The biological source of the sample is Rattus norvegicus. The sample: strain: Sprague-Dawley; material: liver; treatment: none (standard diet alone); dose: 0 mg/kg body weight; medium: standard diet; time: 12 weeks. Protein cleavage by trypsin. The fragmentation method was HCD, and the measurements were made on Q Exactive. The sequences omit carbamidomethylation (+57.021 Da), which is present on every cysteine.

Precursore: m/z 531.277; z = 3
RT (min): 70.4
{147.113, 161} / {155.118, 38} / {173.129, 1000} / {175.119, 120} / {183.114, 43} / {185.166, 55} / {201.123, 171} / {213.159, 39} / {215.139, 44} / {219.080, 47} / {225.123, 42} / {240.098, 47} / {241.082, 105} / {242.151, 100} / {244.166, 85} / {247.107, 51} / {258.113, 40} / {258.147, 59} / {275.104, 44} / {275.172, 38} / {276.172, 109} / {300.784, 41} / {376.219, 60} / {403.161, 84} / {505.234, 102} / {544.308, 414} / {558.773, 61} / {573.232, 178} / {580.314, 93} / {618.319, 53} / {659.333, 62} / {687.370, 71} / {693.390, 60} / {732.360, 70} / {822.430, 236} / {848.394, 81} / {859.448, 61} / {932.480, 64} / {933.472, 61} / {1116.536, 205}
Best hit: TVFKPCSLDPATQK (prob. 99%)
PTMs: only the fixed ones; Formula: C70H114N18O22S; Calculated monoisotopic mass: 1590.8076 Da; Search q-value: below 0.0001; Taxon: Rattus norvegicus; Stretches of unproven order: T1-V2, F3-K4, P5-C6, S7-L8, P10-A11
Peak labels: 147.113 y_1; 173.129 a_2; 183.114 b_2-18; 201.123 b_2; 258.147 y_2-17; 275.172 y_2; 276.172 internal FK; 376.219 y_3; 544.308 y_5; 558.773 y_10^2+; 573.232 internal PCSLD; 659.333 y_6; 859.448 y_8; 1116.536 y_10